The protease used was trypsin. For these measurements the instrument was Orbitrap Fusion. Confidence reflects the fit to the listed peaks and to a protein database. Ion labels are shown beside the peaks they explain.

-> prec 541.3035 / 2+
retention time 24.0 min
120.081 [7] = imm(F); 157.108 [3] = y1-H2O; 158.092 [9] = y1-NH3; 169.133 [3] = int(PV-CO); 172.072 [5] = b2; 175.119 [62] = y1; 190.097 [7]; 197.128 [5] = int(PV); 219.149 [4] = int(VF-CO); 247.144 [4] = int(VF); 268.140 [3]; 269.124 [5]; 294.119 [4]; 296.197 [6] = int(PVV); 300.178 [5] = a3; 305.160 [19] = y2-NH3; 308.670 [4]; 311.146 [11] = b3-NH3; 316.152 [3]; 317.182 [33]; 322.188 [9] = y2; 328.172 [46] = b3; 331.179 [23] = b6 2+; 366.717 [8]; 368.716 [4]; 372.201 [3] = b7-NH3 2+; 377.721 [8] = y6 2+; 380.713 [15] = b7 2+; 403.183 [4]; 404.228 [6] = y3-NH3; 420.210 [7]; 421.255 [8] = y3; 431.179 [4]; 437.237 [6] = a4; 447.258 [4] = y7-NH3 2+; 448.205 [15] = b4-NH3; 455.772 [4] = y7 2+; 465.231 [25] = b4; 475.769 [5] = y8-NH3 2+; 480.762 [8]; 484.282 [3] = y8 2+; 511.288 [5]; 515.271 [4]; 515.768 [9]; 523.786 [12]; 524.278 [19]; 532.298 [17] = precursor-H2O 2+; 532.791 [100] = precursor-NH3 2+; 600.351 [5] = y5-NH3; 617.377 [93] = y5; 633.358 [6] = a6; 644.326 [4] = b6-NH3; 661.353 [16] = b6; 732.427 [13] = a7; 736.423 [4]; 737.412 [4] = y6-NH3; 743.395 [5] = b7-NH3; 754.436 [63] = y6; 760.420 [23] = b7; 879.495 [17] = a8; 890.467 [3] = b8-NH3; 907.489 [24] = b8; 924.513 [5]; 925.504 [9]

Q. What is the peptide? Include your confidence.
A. NGRHPVVFR
Confidence: 99%
Other contenders: none in contention

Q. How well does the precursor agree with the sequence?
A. Computed m/z 541.3043, giving -1.5 ppm error.

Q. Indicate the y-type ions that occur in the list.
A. y1, y2, y3, y5, y6, y7 and y8.